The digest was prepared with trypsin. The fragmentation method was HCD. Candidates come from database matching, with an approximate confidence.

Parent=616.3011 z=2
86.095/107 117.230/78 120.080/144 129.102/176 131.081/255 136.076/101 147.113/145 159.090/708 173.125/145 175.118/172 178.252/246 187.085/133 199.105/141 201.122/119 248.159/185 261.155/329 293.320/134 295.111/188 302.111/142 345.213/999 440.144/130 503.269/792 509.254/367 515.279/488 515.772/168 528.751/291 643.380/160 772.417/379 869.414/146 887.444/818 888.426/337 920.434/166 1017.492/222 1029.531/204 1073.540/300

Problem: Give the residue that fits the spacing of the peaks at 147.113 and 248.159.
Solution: A gap of 101.046 fits threonine (T), residue mass 101.048.

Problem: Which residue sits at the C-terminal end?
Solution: K (lysine).

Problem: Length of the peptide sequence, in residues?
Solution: The peptide is 11 residues long.

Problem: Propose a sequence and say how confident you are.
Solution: SAWDEQGLPTK (confidence 0.99)

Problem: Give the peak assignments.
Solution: 147.11 y(1); 248.16 y(2); 345.21 y(3); 643.38 y(6); 772.42 y(7); 887.44 y(8); 1073.54 y(9); 129.10 y(1)-H2O; 528.75 y(9)-NH3²⁺; 131.08 a(2); 302.11 internal WD; 86.10 imm L/I; 159.09 imm W

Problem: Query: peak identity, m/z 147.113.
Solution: m/z 147.113 is due to y(1), that is, the last residue (K), charge 1+.

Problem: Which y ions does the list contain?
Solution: y1, y2, y3, y6, y7, y8 and y9.

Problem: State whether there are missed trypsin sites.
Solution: Zero missed sites.

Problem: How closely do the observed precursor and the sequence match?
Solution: The computed m/z is 616.3013; the error is therefore -0.3 ppm.